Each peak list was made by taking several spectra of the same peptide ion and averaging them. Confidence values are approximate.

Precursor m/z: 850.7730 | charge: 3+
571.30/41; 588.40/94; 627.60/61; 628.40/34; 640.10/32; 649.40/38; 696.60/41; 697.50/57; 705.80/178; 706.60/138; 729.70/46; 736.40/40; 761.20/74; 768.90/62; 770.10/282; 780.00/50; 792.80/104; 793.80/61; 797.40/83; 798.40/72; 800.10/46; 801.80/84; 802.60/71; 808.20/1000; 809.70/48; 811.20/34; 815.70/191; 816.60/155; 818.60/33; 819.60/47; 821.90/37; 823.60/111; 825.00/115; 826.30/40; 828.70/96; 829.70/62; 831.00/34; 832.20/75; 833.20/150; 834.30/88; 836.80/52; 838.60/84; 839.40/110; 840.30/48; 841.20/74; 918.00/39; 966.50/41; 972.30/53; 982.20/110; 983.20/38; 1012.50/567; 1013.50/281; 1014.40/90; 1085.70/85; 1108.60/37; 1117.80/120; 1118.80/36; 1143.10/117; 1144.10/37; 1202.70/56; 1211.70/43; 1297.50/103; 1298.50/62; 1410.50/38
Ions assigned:
y_6 588.40
y_10 1012.50
y_12^2 627.60
y_15^2 792.80
y_18^2 972.30
y_20^2 1085.70
y_21^2 1143.10
y_22^2 1211.70
y_22^3 808.20
b_6 736.40
b_8 966.50
b_11 1297.50
b_12 1410.50
b_12^2 705.80
b_13^2 770.10
b_14^2 818.60
b_17^2 982.20
b_20^2 1117.80
y_10+i 1013.50
b_11+i 1298.50
Call: KHDNIKDDSEDLKPVIDGVDGIK
Assignment confidence: 0.99
PTMs: none
Calculated monoisotopic mass: 2549.2973 Da
Intensity explained: 53%
Protein: Protein kinase C zeta type (Prkcz, P09217)
Location: 220-242
Taxon: Rattus norvegicus

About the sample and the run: Material from Rattus norvegicus was analysed. Fragmentation by CID. Fragment tolerance: 0.5 m/z.